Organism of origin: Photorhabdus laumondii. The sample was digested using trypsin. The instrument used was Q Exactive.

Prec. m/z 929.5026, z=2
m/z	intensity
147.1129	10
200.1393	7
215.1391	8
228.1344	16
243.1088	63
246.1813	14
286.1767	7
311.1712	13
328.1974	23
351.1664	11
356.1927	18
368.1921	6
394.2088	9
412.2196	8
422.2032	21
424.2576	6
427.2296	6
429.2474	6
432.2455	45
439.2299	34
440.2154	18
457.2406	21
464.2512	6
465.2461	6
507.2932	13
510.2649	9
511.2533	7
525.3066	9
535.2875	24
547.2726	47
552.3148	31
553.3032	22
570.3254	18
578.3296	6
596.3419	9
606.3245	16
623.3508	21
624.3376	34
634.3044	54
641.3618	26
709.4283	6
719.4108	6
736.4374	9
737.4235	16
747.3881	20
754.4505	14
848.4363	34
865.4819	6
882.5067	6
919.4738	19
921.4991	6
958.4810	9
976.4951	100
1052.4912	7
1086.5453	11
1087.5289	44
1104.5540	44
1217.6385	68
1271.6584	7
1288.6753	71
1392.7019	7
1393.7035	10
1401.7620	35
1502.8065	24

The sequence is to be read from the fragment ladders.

Converting the precursor at m/z 929.5026 (2+) to neutral mass gives 1856.991 Da.

Start at 19.018 (water plus a proton) and follow the y series from the C-terminus:
y1 147.1129: +128.0951 = K
y2 246.1813: +99.0684 = V
y ion 432.2455: +186.0642 = maybe W, or A + D, or E + G; order not shown
y ion 547.2726: +115.0271 = a gap consistent with D
y ion 634.3044: +87.0318 = S
y ion 747.3881: +113.0837 = L/I
y ion 848.4363: +101.0482 = T
y ion 919.4738: +71.0375 = A
y ion 976.4951: +57.0213 = G
y ion 1104.5540: +128.0589 = Q
y ion 1217.6385: +113.0845 = L/I
y ion 1288.6753: +71.0368 = A
y ion 1401.7620: +113.0867 = L/I
y ion 1502.8065: +101.0445 = T
Difference between MH+ and the last y ion: 355.19 = unidentified residues

b ions read from the N-terminal end; the starting point is a proton (1.007):
b ion 243.1088: +242.1015 = maybe N + Q; order not shown
b ion 356.1927: +113.0839 = L/I
b ion 457.2406: +101.0479 = T
b ion 570.3254: +113.0848 = L/I
b ion 641.3618: +71.0364 = A
b ion 754.4505: +113.0887 = L/I
b ion 882.5067: +128.0562 = Q

Putting the steps together: {242.1015}LTLALQGATLS{115.0271}{186.0642}VK. This is not a full sequence. L is written for L/I.

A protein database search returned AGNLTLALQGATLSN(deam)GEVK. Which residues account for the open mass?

- AGN: calculated 242.102, observed 242.1015
- N(deam): calculated 115.027, observed 115.0271
- GE: calculated 186.064, observed 186.0642
Whole peptide: calculated 1856.984 Da, measured 1856.991.

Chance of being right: 0.99
Matched peaks: y10 at 976.4951, y13 at 1288.6753, y12 at 1217.6385, b3 at 243.1088, y6 at 634.3044, y5 at 547.2726, y4 at 432.2455, y11-NH3 at 1087.5289, y11 at 1104.5540, y14 at 1401.7620, b5-H2O at 439.2299, y8 at 848.4363, b7-NH3 at 624.3376, b6-H2O at 552.3148, b7 at 641.3618, y15 at 1502.8065, a4 at 328.1974, b6-NH3 at 553.3032, b7-H2O at 623.3508, b5 at 457.2406, y7 at 747.3881, y9 at 919.4738, b6 at 570.3254, b4 at 356.1927, b5-NH3 at 440.2154, b8-NH3 at 737.4235, int(NL) at 228.1344, y2 at 246.1813, b8 at 754.4505, y11-H2O at 1086.5453, y1 at 147.1129, b8-H2O at 736.4374, y10-H2O at 958.4810, int(LT) at 215.1391, y13-NH3 at 1271.6584, int(TLA) at 286.1767, int(NL-CO) at 200.1393, a5 at 429.2474, b9 at 882.5067